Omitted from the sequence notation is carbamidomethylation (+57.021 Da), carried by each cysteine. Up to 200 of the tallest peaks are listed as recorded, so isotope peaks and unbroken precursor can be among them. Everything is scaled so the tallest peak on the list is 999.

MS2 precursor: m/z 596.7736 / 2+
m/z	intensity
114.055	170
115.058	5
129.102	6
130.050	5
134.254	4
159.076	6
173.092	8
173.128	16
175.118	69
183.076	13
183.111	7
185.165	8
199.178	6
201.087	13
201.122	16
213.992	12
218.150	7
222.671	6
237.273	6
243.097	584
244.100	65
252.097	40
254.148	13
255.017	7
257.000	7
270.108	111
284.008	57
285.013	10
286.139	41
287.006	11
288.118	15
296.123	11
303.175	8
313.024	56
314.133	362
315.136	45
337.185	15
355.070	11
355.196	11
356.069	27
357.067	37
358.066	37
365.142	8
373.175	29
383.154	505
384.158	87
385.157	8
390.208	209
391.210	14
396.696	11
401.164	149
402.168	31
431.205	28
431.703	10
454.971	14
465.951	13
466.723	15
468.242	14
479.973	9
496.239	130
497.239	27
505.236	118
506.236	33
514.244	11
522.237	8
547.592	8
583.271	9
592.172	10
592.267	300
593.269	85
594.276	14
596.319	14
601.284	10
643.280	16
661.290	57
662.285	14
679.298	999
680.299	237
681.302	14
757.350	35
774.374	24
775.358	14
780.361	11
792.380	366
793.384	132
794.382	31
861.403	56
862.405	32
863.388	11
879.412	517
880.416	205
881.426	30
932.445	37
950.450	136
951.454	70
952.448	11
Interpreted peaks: 175.118: y1 +R | 303.175: y2 +Q | 390.208: y3 +S | 505.236: y4 +D | 592.267: y5 +S | 679.298: y6 +S | 792.380: y7 +L | 396.696: y7++ | 879.412: y8 +S | 950.450: y9 +A | 114.055: b1 +[+42.0106]-A | 243.097: b2 +E | 314.133: b3 +A | 401.164: b4 +S | 514.244: b5 +L | 601.284: b6 +S | 661.290: y6-H2O | 774.374: y7-H2O | 775.358: y7-NH3 | 861.403: y8-H2O | 431.205: y8-H2O++ | 932.445: y9-H2O | 466.723: y9-H2O++ | 296.123: b3-H2O | 383.154: b4-H2O | 496.239: b5-H2O | 583.271: b6-H2O | 286.139: a3 | 159.076: int AS | 173.092: int EA-CO | 173.128: int SL-CO | 183.076: int EA-H2O | 183.111: int SL-H2O | 201.087: int EA | 201.122: int SL | 270.108: int EAS-H2O | 288.118: int EAS | 115.058: b1 13C | 244.100: b2 13C | 315.136: b3 13C | 384.158: b4-H2O 13C | 391.210: y3 13C | 402.168: b4 13C | 431.703: y8-H2O++ 13C | 497.239: b5-H2O 13C | 506.236: y4 13C | 593.269: y5 13C | 594.276: y5 13C2 | 680.299: y6 13C | 681.302: y6 13C2 | 793.384: y7 13C | 794.382: y7 13C2 | 862.405: y8-H2O 13C | 880.416: y8 13C | 881.426: y8 13C2 | 951.454: y9 13C
What it could be: {"[+42.0106]-AEASLSSDSQR": "99%"}
Elemental formula: C46H77N15O22
Calculated monoisotopic mass: 1191.5368 Da
Protein: RUN domain-containing protein 3A (RUNDC3A, Q59EK9)
Protein positions: 375-385
Residues whose order the peaks leave open: none

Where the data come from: Species sampled: Homo sapiens. Method used for fragmentation: HCD.